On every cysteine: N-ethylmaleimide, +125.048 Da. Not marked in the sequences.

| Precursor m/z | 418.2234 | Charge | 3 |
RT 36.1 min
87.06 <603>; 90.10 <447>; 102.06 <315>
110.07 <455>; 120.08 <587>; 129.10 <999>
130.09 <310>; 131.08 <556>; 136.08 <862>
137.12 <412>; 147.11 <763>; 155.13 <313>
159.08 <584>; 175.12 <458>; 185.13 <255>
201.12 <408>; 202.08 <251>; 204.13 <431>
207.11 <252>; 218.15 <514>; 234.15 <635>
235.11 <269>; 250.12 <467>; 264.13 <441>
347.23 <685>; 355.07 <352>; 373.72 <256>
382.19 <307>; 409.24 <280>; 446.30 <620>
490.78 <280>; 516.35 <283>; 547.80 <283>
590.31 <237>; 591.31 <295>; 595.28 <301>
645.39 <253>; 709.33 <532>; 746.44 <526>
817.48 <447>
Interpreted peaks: y1 +K 147.11; y2 +G 204.13; y5 +ALK 516.35; y6 +E 645.39; y7 +T 746.44; y7^2 373.72; y8 +A 817.48; y8^2 409.24; y9^2 +Y 490.78; y10^2 +N 547.80; y11^2 +S 591.31; b2 +AS 159.08; y1-18 129.10; y1-17 130.09; a2 131.08; imm(N) 87.06; imm(E) 102.06; imm(Y) 136.08
Leading candidate: ASNYATEALKGK
ID confidence: 0.99
Mods: none | Monoisotopic mass: 1251.6459 Da | Matched intensity: 48% | From protein: Signal recognition particle subunit SRP68 (Srp68, Q9VSS2) | Position in protein: 462-473 | Taxon: Drosophila melanogaster | Neutral mass: 1251.648 Da
Likely interfering peptide: IHESGANVVLSK, 3+, precursor 418.57. Ions: y2 234.15; y3 347.23; y4 446.30; b6 595.28; b7 709.33

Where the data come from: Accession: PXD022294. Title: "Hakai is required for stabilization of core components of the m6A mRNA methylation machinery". The material is from Drosophila melanogaster. Sample conditions: strain: S2R+; material: cells; silac mix: Hakai knockdown (heavy) vs lacZ control knockdown (light), forward. For digestion, trypsin was used. Instrument and fragmentation method: Q Exactive Plus, HCD.